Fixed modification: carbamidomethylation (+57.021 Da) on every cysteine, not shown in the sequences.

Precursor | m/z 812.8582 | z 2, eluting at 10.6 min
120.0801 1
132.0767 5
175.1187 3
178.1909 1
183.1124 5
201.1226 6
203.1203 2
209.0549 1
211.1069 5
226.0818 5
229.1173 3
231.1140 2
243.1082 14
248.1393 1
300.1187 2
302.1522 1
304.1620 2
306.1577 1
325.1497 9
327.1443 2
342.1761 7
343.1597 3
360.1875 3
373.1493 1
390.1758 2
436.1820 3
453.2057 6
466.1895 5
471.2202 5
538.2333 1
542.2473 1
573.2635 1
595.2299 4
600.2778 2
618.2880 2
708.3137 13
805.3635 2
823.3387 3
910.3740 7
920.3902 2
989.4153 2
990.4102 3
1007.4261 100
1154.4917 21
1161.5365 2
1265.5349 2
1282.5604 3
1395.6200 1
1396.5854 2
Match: EVNQFPSDIECMR
Probability: 99%
Calculated monoisotopic mass: 1623.7021 Da
Precursor error: -0.2 ppm
Matched intensity: 84%
Precursor neutral mass: 1623.702 Da
What each peak is:
Imm-F 120.0801
y1 175.1187
a2 201.1226
b2-H2O 211.1069
b2 229.1173
internal NQ 243.1082
internal PSD 300.1187
y2 306.1577
b3-H2O 325.1497
internal VNQ 342.1761
b3 343.1597
internal NQF 390.1758
b4-H2O 453.2057
y3 466.1895
b4 471.2202
internal PSDIE 542.2473
y4 595.2299
b5-H2O 600.2778
b5 618.2880
y5 708.3137
y6 823.3387
y7 910.3740
y8-H2O 989.4153
y8-NH3 990.4102
y8 1007.4261
y9 1154.4917
y10-NH3 1265.5349
y10 1282.5604
y11 1396.5854

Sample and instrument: Digestion of the proteins employed trypsin. Measurements were performed with Orbitrap Fusion Lumos as the instrument.